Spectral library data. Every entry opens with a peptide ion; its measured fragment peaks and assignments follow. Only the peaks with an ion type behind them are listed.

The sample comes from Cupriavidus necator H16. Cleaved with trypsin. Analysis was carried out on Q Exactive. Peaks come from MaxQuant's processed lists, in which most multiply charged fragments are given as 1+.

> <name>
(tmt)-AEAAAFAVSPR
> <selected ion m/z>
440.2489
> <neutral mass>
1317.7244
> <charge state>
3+
pic 112.088 intensité 4 [imm R-NH3]
pic 120.082 intensité 100 [imm F]
pic 143.119 intensité 7 [AV-CO internal]
pic 158.093 intensité 4 [y1-NH3]
pic 171.114 intensité 3 [AV internal]
pic 175.120 intensité 14 [y1]
pic 191.119 intensité 9 [AF-CO internal]
pic 219.114 intensité 6 [AF internal]
pic 230.172 intensité 22 [intact tag]
pic 255.147 intensité 17 [y2-NH3]
pic 272.174 intensité 8 [y2]
pic 273.214 intensité 2 [a1]
pic 301.209 intensité 4 [b1]
pic 342.179 intensité 6 [y3-NH3]
pic 359.206 intensité 14 [y3]
pic 402.256 intensité 3 [a2]
pic 430.252 intensité 16 [b2]
pic 458.275 intensité 25 [y4]
pic 473.296 intensité 5 [a3]
pic 501.289 intensité 29 [b3]
pic 529.312 intensité 29 [y5]
pic 544.332 intensité 7 [a4]
pic 572.327 intensité 47 [b4]
pic 615.369 intensité 4 [a5]
pic 643.364 intensité 35 [b5]
pic 676.380 intensité 10 [y6]
pic 747.416 intensité 3 [y7]
pic 790.432 intensité 5 [b6]
Confidence: very strong

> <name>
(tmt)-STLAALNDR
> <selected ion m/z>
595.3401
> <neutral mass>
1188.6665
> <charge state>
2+
pic 112.088 intensité 7 [imm R-NH3]
pic 158.093 intensité 7 [y1-NH3]
pic 175.120 intensité 49 [y1]
pic 230.171 intensité 66 [intact tag]
pic 273.121 intensité 4 [y2-NH3]
pic 289.209 intensité 3 [a1]
pic 317.204 intensité 7 [b1]
pic 387.165 intensité 4 [y3-NH3]
pic 418.252 intensité 8 [b2]
pic 503.339 intensité 4 [a3]
pic 531.336 intensité 8 [b3]
pic 602.373 intensité 15 [b4]
pic 659.350 intensité 4 [y6]
pic 673.410 intensité 19 [b5]
pic 786.494 intensité 5 [b6]
pic 873.481 intensité 4 [y8]
pic 1015.556 intensité 4 [b8]
pic 1189.675 intensité 100 [parent]
Confidence: very strong

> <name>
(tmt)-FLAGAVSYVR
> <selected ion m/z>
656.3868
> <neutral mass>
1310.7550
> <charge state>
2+
pic 112.088 intensité 5 [imm R-NH3]
pic 120.082 intensité 10 [imm F]
pic 136.077 intensité 25 [imm Y]
pic 158.094 intensité 7 [y1-NH3]
pic 175.120 intensité 39 [y1]
pic 223.109 intensité 2 [SY-CO internal]
pic 230.172 intensité 53 [intact tag]
pic 251.105 intensité 4 [SY internal]
pic 257.162 intensité 7 [y2-NH3]
pic 274.189 intensité 2 [y2]
pic 313.189 intensité 2 [LAGA internal]
pic 349.246 intensité 11 [a1]
pic 377.241 intensité 20 [b1]
pic 420.227 intensité 2 [y3-NH3]
pic 462.331 intensité 3 [a2]
pic 490.326 intensité 9 [b2]
pic 507.257 intensité 2 [y4-NH3]
pic 524.287 intensité 2 [y4]
pic 561.364 intensité 7 [b3]
pic 618.384 intensité 11 [b4]
pic 661.426 intensité 3 [a5]
pic 689.422 intensité 19 [b5]
pic 751.413 intensité 8 [y7]
pic 760.496 intensité 2 [a6]
pic 788.491 intensité 11 [b6]
pic 822.449 intensité 13 [y8]
pic 857.512 intensité 11 [b7-H2O]
pic 875.522 intensité 12 [b7]
pic 935.534 intensité 13 [y9]
pic 1010.590 intensité 2 [a8]
pic 1020.574 intensité 5 [b8-H2O]
pic 1038.586 intensité 3 [b8]
pic 1311.768 intensité 100 [parent]
Confidence: very strong